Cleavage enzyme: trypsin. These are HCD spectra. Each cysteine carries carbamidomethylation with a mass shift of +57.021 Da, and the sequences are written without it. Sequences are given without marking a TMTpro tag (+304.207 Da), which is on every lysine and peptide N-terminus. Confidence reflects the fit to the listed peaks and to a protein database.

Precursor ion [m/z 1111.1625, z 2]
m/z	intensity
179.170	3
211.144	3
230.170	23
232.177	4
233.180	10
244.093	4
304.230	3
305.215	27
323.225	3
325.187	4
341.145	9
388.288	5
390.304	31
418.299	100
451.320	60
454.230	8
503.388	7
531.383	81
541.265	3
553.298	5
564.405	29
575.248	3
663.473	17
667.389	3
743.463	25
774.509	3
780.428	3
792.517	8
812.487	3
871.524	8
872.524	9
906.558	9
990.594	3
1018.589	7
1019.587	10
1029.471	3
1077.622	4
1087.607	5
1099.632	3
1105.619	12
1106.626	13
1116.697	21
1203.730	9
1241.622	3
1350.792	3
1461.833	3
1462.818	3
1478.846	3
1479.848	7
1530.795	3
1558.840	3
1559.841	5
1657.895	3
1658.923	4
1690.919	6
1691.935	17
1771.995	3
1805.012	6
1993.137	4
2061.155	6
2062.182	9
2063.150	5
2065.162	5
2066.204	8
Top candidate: ILPDQFSPLNEVLK
Estimated confidence: very strong, 99%
Chemical formula: C91[13C]14H171N19[15N]4O28
Calculated monoisotopic mass: 2220.3015 Da
Precursor error: +4.0 ppm
Bond coverage: 11 of 13
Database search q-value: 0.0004
Protein: DmX-like protein 1 (DMXL1, Q9Y485)
Precursor neutral mass: 2220.310 Da
Peak annotations: 418.299 is b1, 531.383 is b2, 451.320 is y1, 390.304 is a1, 564.405 is y2, 305.215 is cleaved tag, 743.463 is b4, 1116.697 is y7, 663.473 is y3, 1106.626 is b7 M+1, 1105.619 is b7, 906.558 is y5, 872.524 is b5 M+1, 1203.730 is y8, 341.145 is int PDQ, 454.230 is int LPDQ, 871.524 is b5, 792.517 is y4, 1018.589 is b6, 503.388 is a2, 1690.919 is y12, 553.298 is int PLNEV, 1087.607 is b7-H2O, 244.093 is int DQ, 325.187 is int PLN, 1077.622 is a7, 667.389 is y9-NH3²⁺, 990.594 is a6, 1461.833 is y10-NH3, 575.248 is int PDQFS, 1350.792 is y9, 211.144 is int LP, 1478.846 is y10, 774.509 is y4-H2O, 1558.840 is b11